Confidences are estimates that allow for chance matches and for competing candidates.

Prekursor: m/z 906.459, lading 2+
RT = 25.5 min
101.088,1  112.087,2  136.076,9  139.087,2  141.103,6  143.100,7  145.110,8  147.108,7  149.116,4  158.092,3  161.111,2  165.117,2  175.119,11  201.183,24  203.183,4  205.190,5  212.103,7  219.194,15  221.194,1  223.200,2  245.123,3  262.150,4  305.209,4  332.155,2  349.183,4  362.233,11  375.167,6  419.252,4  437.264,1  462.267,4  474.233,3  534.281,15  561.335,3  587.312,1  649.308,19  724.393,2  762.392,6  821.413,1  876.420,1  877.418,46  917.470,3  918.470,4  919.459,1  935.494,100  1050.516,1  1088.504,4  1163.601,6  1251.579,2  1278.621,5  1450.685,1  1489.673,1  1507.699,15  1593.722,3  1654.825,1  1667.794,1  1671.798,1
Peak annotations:
ion	m/z
y1	175.12
y2	262.15
y3	349.18
y4	462.27
y5	561.34
y6	724.39
y8	935.49
y9	1050.52
y10	1163.60
y11	1278.62
y13	1450.69
b1	362.23
b2	419.25
b3	534.28
b4	649.31
b5	762.39
b6	877.42
b8	1088.50
b9	1251.58
y1-NH3	158.09
y2-NH3	245.12
y3-NH3	332.16
y7-NH3	821.41
y8-H2O	917.47
y8-NH3	918.47
PN internal	212.10
PNY internal	375.17
PNYV internal	474.23
R-NH3 immonium	112.09
Y immonium	136.08
tag ion	305.21
Best hit: (itraq8)-GGDDLDPNYVLSSR
Posterior probability: 99%
Bond coverage: 12 of 13
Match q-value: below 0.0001
Observed mass: 1810.903 Da
Residues the ladder does not order: P7-N8

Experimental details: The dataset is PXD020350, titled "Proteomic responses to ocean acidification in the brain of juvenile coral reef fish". Sample from Acanthochromis polyacanthus. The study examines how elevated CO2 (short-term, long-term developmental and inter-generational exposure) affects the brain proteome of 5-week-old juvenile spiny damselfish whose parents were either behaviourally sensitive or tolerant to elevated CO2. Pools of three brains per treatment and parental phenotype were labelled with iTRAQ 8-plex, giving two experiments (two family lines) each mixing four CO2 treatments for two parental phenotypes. Sample conditions: material: whole brain; time: juvenile, 5 weeks old; extract: protein, tryptic peptides, SCX fractionated; mixed channels: control and elevated CO2 (short-term, long-term, inter-generational) for sensitive and tolerant parental phenotypes. Proteins were subjected to digestion with trypsin. Instrument | Q Exactive HF.